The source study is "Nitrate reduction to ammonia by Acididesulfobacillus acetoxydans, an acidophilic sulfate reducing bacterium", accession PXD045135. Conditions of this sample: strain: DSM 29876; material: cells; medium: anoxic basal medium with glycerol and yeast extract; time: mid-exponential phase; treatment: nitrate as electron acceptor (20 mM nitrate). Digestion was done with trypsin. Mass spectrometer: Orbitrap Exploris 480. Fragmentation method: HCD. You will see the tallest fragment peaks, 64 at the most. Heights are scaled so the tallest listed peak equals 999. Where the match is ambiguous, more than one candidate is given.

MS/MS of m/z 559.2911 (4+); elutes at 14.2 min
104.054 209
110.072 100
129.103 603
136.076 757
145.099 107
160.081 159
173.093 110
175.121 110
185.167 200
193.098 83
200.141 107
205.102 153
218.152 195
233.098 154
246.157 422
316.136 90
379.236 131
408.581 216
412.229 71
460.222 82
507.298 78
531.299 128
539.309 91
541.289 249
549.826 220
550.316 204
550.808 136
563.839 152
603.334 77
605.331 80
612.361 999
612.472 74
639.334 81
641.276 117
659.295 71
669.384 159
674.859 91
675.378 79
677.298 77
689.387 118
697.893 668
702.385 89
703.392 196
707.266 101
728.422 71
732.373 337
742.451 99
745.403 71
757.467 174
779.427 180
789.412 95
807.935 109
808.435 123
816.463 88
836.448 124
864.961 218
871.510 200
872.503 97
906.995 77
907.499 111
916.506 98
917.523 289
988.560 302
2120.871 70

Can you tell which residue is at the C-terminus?
Lysine (K)

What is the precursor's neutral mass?
Evaluating 4 × (m/z − 1.00728) gives 2233.135 Da.

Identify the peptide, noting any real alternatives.
  MTTATGGGYGNPLERPADKVAK [99%]

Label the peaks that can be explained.
m/z 218.152: y2
m/z 728.422: y7
m/z 507.298: y9++
m/z 563.839: y10++
m/z 612.361: y11++
m/z 408.581: y11+++
m/z 669.384: y12++
m/z 697.893: y13++
m/z 779.427: y14++
m/z 807.935: y15++
m/z 836.448: y16++
m/z 864.961: y17++
m/z 233.098: b2
m/z 677.298: b8
m/z 129.103: y1-H2O
m/z 200.141: y2-H2O
m/z 689.387: y13-NH3++
m/z 316.136: b3-H2O
m/z 659.295: b8-H2O
m/z 205.102: a2
m/z 145.099: internal-TA-CO
m/z 173.093: internal-TA
m/z 104.054: imm(M)
m/z 136.076: imm(Y)
m/z 808.435: y15++ isotope

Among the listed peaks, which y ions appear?
y2, y7, y9, y10, y11, y12, y13, y14, y15, y16 and y17.

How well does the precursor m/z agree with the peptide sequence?
The calculated m/z is 559.2863, so the error is +8.6 ppm.